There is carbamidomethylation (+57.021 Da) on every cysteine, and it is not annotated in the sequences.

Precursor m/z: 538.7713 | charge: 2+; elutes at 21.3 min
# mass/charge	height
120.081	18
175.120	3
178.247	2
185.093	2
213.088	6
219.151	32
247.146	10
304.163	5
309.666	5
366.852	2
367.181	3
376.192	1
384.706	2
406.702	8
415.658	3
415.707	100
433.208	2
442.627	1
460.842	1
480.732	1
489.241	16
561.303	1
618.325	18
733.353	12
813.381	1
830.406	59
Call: VFPDGKEER
Confidence: very high
Formula: C47H73N13O16
Precursor mass error: -1.6 ppm
Explained intensity: 96%
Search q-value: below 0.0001
Residues whose order the peaks leave open: none
Explained peaks: 415.71 y7^2+, 830.41 y7, 219.15 a2, 618.33 y5, 120.08 Imm-F, 489.24 y8^2+, 733.35 y6, 247.15 b2, 406.70 y7-H2O^2+, 213.09 PD internal, 304.16 y2, 309.67 y5^2+, 175.12 y1, 367.18 y6^2+, 433.21 y3, 185.09 PD-CO internal, 561.30 y4, 813.38 y7-NH3, 480.73 y8-NH3^2+

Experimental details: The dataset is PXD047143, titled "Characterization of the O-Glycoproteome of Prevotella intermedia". The sample is from Prevotella intermedia ATCC 25611 = DSM 20706. Experimental condition: strain: ATCC 25611. Digested with trypsin. What were the spectra measured on? Orbitrap Fusion Lumos.